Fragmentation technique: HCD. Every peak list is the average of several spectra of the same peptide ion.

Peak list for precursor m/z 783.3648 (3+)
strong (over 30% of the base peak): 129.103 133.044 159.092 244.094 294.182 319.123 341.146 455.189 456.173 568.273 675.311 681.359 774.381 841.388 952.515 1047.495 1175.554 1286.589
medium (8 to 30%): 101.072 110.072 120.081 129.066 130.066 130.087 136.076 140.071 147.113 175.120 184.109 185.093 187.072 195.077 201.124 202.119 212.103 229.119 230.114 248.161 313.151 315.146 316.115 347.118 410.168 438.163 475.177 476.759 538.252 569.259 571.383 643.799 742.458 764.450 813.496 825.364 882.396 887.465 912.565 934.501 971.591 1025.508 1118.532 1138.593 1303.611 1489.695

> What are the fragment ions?
147.113 y(1) +K
294.182 y(2) +F
538.252 y(4) +DE
675.311 y(5) +H
774.381 y(6) +V
887.465 y(7) +I
1047.495 y(8) +C(+57.02)
1118.532 y(9) +A
1175.554 y(10) +G
1303.611 y(11) +Q
1489.695 y(12) +W
825.364 y(13)^2 +C(+57.02)
230.114 b(2) +QT
129.103 y(1)-H2O
130.087 y(1)-NH3
1286.589 y(11)-NH3
643.799 y(11)-NH3^2
212.103 b(2)-H2O
341.146 b(4)-NH3
455.189 b(5)-H2O
456.173 b(5)-NH3
568.273 b(6)-H2O
569.259 b(6)-NH3
681.359 b(7)-H2O
841.388 b(8)-H2O
101.072 a(1)
202.119 a(2)
129.066 int. GA
187.072 int. AD
201.124 int. DI-CO
229.119 int. DI
244.094 int. GAD
315.146 int. WQ
319.123 int. C(+57.02)W-CO
347.118 int. C(+57.02)W
475.177 int. C(+57.02)WQ
110.072 immonium H
120.081 immonium F
133.044 immonium C(cam)
159.092 immonium W

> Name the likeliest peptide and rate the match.
  QTGADILC(+57.02)WQGAC(+57.02)IVHDEFK 0.99

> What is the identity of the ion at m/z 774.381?
Ion: y(6). m/z: 774.381. Corresponds to the last 6 residues (VHDEFK), charge 1+.